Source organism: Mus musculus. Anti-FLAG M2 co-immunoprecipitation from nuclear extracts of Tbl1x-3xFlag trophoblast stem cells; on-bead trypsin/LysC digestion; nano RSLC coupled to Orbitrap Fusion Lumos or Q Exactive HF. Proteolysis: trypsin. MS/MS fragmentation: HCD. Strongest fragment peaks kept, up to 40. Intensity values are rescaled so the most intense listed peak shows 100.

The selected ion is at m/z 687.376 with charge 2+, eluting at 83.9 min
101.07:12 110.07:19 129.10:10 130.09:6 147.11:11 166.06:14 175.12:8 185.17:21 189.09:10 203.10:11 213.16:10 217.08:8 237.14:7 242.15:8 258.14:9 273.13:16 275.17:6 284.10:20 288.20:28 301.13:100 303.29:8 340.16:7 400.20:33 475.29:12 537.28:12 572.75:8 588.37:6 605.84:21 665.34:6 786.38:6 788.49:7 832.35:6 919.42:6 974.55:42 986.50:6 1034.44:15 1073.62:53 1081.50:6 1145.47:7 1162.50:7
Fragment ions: 147.11 y1+ +K, 275.17 y2+ +Q, 475.29 y4+ +SL, 588.37 y5+ +L, 788.49 y7+ +TV, 974.55 y9+ +GE, 1073.62 y10+ +V, 605.84 y11++ +H, 301.13 b2+ +YH, 400.20 b3+ +V, 786.38 b7+, 986.50 b9+ +LS, 129.10 y1-H2O+, 130.09 y1-NH3+, 258.14 y2-NH3+, 273.13 a2+, 185.17 internal-VL-CO, 213.16 internal-VL, 237.14 internal-HV, 242.15 internal-LQ, 101.07 imm(Q), 110.07 imm(H)
Leading candidate: YHVGETVLSLQK
Est. probability: 0.99
PTMs: none | Elemental formula: C62H100N16O19 | Intensity explained: 69% | Bonds covered: 9 of 11 | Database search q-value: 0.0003 | From protein: Splicing factor 3B subunit 3 (Sf3b3, Q921M3) | Residues: 1095-1106 | Organism: Mus musculus | Observed mass: 1372.737 Da | Termini: one end was not made by the enzyme | Order taken from the database: G4-E5, T6-V7